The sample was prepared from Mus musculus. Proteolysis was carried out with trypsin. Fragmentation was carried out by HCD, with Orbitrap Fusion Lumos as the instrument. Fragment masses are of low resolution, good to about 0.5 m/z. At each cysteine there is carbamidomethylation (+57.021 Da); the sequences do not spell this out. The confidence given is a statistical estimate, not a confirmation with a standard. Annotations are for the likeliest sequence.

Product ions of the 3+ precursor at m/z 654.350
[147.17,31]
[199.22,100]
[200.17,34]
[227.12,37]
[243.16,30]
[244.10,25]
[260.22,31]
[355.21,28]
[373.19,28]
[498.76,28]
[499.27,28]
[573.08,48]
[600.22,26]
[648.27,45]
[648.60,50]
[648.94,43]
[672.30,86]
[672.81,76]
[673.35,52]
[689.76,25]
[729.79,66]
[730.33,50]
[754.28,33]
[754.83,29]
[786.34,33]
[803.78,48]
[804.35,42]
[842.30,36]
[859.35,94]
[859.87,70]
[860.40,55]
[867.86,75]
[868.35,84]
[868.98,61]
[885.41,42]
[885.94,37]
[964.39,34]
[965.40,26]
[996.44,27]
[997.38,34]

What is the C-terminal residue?
Lysine (K).

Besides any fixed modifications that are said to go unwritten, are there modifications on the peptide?
No.

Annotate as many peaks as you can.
{"147.17": "y1", "373.19": "y3", "689.76": "y12²⁺", "754.28": "y13²⁺", "803.78": "y14²⁺", "868.35": "y15²⁺", "227.12": "b2", "355.21": "b3", "859.87": "b15²⁺", "199.22": "a2", "648.60": "p-H2O³⁺"}

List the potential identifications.
LIQVEGYWISVGDKEPK
ID confidence: 99%

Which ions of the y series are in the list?
y1, y3, y12, y13, y14 and y15.

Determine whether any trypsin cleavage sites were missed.
Cleavage was missed after K14, for a total of 1.